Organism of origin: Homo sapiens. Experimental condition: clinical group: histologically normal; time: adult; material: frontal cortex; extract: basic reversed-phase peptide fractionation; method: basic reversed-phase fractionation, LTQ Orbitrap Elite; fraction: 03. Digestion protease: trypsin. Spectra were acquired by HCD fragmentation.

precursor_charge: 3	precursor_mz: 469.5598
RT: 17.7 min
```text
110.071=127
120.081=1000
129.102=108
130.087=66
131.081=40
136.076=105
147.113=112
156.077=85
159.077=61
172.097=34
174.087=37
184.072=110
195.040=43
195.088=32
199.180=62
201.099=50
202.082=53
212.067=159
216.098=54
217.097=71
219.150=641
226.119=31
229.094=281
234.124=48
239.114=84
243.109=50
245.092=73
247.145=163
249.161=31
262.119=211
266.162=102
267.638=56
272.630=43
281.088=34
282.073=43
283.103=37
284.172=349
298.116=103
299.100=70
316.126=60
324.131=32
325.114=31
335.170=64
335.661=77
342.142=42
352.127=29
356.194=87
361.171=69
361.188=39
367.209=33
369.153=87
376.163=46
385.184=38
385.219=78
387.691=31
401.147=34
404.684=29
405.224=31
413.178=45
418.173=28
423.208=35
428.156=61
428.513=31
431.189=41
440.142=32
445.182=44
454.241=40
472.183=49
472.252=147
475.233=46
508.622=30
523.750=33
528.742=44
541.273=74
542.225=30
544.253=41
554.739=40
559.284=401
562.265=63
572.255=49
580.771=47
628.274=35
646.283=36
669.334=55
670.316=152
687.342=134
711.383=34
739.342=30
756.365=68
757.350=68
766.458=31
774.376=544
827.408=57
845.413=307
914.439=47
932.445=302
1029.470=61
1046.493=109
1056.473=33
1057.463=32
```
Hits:
1. VFNNSASQSSTHK (prob. 99%)
Modifications: none | Calculated mass: 1405.6586 Da | Explained intensity: 76% | Bond coverage: 11 of 12 | Protein: Formin-1 (FMN1, Q68DA7) | Residues: 503-515 | Protein's organism: Homo sapiens | Order not fixed by the main ion series: V1-F2
What each peak is: 120.081 = immonium F; 219.150 = a2; 774.376 = y7; 559.284 = y5; 284.172 = y2; 845.413 = y8; 932.445 = y9; 229.094 = NN internal; 262.119 = FN internal; 247.145 = b2; 670.316 = y6-NH3; 472.252 = y4; 687.342 = y6; 110.071 = immonium H; 147.113 = y1; 184.072 = NS-H2O internal; 1046.493 = y10; 129.102 = y1-H2O; 298.116 = NNS-H2O internal; 266.162 = y2-H2O; 239.114 = TH internal; 385.219 = y3; 335.661 = y6-NH3 2+; 541.273 = y5-H2O; 756.365 = y7-H2O; 757.350 = y7-NH3; 130.087 = y1-NH3; 335.170 = y6-H2O 2+; 562.265 = b5; 1029.470 = y10-NH3; 159.077 = SA internal; 316.126 = NNS internal; 827.408 = y8-H2O; 669.334 = y6-H2O; 216.098 = SQ internal; 202.082 = NS internal; 201.099 = NN-CO internal; 572.255 = y11-NH3 2+; 234.124 = FN-CO internal; 914.439 = y9-H2O; 580.771 = y11 2+; 475.233 = b4; 376.163 = FNN internal; 413.178 = SSTH internal; 544.253 = b5-H2O; 454.241 = y4-H2O; 131.081 = SA-CO internal; 361.188 = b3; 174.087 = NS-CO internal; 423.208 = y8 2+; 523.750 = y10 2+; 367.209 = y3-H2O; 387.691 = y7 2+